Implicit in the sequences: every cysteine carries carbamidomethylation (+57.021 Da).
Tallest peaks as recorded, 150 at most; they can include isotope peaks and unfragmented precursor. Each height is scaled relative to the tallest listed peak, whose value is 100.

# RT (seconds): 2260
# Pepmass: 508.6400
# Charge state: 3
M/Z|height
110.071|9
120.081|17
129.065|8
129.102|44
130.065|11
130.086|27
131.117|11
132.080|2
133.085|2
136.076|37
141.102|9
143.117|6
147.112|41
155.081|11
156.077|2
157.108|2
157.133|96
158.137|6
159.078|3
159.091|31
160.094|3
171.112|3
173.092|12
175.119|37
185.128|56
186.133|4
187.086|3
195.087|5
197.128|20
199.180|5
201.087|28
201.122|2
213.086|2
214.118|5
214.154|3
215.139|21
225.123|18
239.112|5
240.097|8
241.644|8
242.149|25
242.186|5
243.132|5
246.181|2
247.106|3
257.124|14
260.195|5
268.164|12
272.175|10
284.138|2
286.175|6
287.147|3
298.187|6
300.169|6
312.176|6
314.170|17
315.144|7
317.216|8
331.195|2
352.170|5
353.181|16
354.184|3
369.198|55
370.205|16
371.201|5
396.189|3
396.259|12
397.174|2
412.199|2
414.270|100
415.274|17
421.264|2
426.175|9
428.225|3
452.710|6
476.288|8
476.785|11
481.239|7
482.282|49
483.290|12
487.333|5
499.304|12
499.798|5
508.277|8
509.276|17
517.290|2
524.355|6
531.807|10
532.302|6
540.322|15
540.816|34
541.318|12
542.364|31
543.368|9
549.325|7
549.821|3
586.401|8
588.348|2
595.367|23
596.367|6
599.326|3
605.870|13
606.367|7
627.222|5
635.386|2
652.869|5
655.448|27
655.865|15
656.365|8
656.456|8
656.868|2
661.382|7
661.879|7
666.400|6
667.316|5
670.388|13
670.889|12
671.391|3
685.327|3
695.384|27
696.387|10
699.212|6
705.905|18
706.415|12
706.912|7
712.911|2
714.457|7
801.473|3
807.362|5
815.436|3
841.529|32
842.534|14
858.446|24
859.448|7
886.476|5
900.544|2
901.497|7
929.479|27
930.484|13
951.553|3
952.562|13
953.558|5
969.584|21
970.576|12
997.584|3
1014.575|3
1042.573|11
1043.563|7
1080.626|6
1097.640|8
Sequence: LAELQQWLKPGLK (confidence 90%)
Elemental formula: C72H118N18O18
Calculated mass: 1522.8871 Da
Precursor mass error: +7.2 ppm
Matched intensity: 55%
Protein match: Monocyte differentiation antigen CD14 (CD14, P08571)
Location: 161-173
Observed mass: 1522.898 Da
Order taken from the database: none
Annotated peaks: 129.102 [y1-H2O] | 130.086 [y1-NH3] | 143.117 [int. GL-CO] | 147.112 [y1] | 155.081 [int. PG] | 157.133 [a2] | 158.137 [a2 iso1] | 159.091 [immonium W] | 160.094 [immonium W iso1] | 171.112 [int. GL] | 173.092 [int. AE-CO] | 185.128 [b2] | 186.133 [b2 iso1] | 201.087 [int. AE] | 214.154 [int. LQ-CO] | 215.139 [int. EL-CO] | 225.123 [int. EL-H2O] | 242.149 [int. LQ] | 242.186 [y2-H2O] | 243.132 [int. EL] | 257.124 [int. QQ] | 260.195 [y2] | 268.164 [int. PGL] | 272.175 [int. WL-CO] | 286.175 [a3] | 300.169 [int. WL] | 314.170 [b3] | 315.144 [int. QW] | 317.216 [y3] | 370.205 [int. LQQ] | 396.259 [y4-H2O] | 414.270 [y4] | 415.274 [y4 iso1] | 421.264 [y7++] | 428.225 [int. QWL] | 476.785 [y8-NH3++] | 540.816 [y9-NH3++] | 541.318 [y9-NH3++ iso1] | 542.364 [y5] | 543.368 [y5 iso1] | 549.325 [y9++] | 605.870 [y10++] | 606.367 [y10++ iso1] | 655.448 [y6] | 656.456 [y6 iso1] | 661.382 [y11-H2O++] | 661.879 [y11-NH3++] | 670.388 [y11++] | 670.889 [y11++ iso1] | 671.391 [y11++ iso2] | 705.905 [y12++] | 841.529 [y7] | 842.534 [y7 iso1] | 952.562 [y8-NH3] | 953.558 [y8-NH3 iso1] | 969.584 [y8] | 1080.626 [y9-NH3] | 1097.640 [y9]

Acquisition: Sample: Homo sapiens. Sample conditions: material: urine; clinical group: healthy; extract: protein fraction (ultrafiltration retentate, digested); fraction: fraction 6; method: LC-MS/MS, Q Exactive. Acquired with HCD fragmentation.